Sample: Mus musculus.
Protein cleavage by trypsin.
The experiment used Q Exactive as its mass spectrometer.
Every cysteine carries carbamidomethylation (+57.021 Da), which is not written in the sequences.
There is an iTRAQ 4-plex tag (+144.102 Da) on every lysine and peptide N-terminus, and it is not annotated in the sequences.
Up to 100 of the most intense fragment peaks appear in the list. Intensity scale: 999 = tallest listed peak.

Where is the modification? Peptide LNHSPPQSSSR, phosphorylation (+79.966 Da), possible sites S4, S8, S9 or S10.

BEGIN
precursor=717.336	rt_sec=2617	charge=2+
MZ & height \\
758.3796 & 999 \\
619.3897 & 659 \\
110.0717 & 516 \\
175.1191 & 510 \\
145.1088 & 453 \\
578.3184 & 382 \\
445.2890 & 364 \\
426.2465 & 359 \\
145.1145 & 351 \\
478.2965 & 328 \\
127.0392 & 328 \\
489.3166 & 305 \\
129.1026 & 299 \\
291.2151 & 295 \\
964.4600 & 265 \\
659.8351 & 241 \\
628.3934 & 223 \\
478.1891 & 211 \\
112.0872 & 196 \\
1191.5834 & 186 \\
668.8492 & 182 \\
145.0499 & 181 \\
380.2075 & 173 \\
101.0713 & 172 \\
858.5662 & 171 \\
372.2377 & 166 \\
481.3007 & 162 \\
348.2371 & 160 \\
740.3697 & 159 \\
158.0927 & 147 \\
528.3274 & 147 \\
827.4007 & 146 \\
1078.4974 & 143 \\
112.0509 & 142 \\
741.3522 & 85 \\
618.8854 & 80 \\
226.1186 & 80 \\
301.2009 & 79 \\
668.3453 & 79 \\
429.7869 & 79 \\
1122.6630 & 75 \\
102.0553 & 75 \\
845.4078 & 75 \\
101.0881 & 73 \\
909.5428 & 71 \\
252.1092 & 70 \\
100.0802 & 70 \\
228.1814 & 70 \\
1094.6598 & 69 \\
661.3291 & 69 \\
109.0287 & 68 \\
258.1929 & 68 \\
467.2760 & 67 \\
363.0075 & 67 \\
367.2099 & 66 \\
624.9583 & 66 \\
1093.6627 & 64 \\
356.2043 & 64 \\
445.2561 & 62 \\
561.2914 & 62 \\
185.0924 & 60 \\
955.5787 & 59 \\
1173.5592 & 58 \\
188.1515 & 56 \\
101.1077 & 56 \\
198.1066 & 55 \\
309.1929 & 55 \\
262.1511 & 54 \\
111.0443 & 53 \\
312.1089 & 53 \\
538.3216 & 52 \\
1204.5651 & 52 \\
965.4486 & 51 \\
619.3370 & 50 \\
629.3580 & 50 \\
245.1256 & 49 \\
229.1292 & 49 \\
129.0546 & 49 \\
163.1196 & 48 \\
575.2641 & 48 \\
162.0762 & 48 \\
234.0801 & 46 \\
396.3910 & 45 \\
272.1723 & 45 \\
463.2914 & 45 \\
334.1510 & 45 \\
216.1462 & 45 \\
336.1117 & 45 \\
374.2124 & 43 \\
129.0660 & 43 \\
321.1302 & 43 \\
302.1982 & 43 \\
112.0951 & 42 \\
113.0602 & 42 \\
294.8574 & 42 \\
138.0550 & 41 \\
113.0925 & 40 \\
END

A fit to y6 at 661.3291 and y7 at 758.3796 is obtained with S4 and not with S8. With the modification on S4 there is a fit to y6 at 661.3291 and y7 at 758.3796; with it on S9 there is not. Ion evidence (y2 at 262.1511, y6 at 661.3291 and y7 at 758.3796) fits S4, not S10. The residue carrying it is S4: LNHS(+79.97)PPQSSSR.

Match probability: 99%
Ions assigned: [(175.1191, "y1"), (262.1511, "y2"), (661.3291, "y6"), (758.3796, "y7"), (258.1929, "b1"), (372.2377, "b2"), (158.0927, "y1-NH3"), (245.1256, "y2-NH3"), (740.3697, "y7-H2O"), (741.3522, "y7-NH3"), (827.4007, "y8-H3PO4"), (964.4600, "y9-H3PO4"), (1078.4974, "y10-H3PO4"), (578.3184, "b4-H3PO4"), (481.3007, "a3"), (668.3453, "precursor-H3PO4++"), (101.0713, "immonium Q"), (110.0717, "immonium H"), (112.0872, "immonium R-NH3"), (145.1088, "cleaved tag")]